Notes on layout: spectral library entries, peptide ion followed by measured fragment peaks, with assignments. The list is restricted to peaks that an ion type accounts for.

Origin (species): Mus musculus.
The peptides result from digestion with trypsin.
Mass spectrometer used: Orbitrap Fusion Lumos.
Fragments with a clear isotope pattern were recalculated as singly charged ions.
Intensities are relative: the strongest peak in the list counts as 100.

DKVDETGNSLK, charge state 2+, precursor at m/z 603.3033
129.1023	6	y1-H2O
147.1127	2	y1
226.1174	4	b2-H2O
244.1282	5	b2
343.1956	2	b3
619.3382	2	y6
863.4086	15	y8
962.4772	17	y9
1090.5729	5	y10
1205.6010	100	prec
How sure: 0.99

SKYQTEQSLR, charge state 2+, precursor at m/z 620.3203
175.1189	1	y1
216.1337	5	b2
379.1966	2	b3
632.3344	2	y5
733.3827	7	y6
861.4407	8	y7
1024.5033	21	y8
1152.6014	2	y9
1239.6311	100	prec
How sure: 0.99

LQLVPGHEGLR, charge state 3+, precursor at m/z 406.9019
110.0711	8	imm(H)
175.1185	7	y1
214.1546	1	a2
225.1228	2	b2-NH3
242.1492	9	b2
288.2022	10	y2
345.2236	2	y3
474.2668	4	y4
544.3033	2	y10-H2O(2+)
611.3237	10	y5
668.3450	12	y6
765.3979	100	y7
864.4664	3	y8
1088.5836	6	y10-NH3
How sure: 0.99

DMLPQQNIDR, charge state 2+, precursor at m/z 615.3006
175.1185	2	y1
219.0793	9	a2
226.1180	2	internal-PQ
247.0741	16	b2
360.1583	2	b3
645.3293	4	y5
773.3890	3	y6
870.4406	100	y7
983.5251	11	y8
How sure: 0.99